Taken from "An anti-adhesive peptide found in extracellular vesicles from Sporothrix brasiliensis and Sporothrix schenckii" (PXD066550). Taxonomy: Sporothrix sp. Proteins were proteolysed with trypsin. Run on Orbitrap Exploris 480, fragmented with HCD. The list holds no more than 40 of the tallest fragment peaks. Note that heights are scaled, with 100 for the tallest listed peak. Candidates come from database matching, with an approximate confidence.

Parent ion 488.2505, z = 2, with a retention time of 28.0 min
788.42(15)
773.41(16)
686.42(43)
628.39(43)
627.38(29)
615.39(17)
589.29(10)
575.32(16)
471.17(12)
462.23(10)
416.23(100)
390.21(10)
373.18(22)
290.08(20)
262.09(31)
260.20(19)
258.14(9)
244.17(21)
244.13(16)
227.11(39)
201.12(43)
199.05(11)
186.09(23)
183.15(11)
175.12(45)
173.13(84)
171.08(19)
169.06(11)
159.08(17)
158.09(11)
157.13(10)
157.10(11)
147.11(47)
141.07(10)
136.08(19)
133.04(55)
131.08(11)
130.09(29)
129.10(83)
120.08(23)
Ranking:
1) C(cam)EAGQGLIK (99%)
PTMs: carbamidomethylation on C1
Formula: C40H70N12O14S
Monoisotopic mass: 974.4855 Da
Precursor error: +1.0 ppm
Protein: 40S ribosomal protein S16 (RPS16, A0ABP0BBA5)
Neutral mass: 974.486 Da
Order taken from the database: C1-E2, G4-L7
Ion assignments: 147.11: y1+; 260.20: y2+; 615.39: y6+; 686.42: y7+; 290.08: b2+; 129.10: y1-H2O+; 130.09: y1-NH3+; 133.04: a1+; 262.09: a2+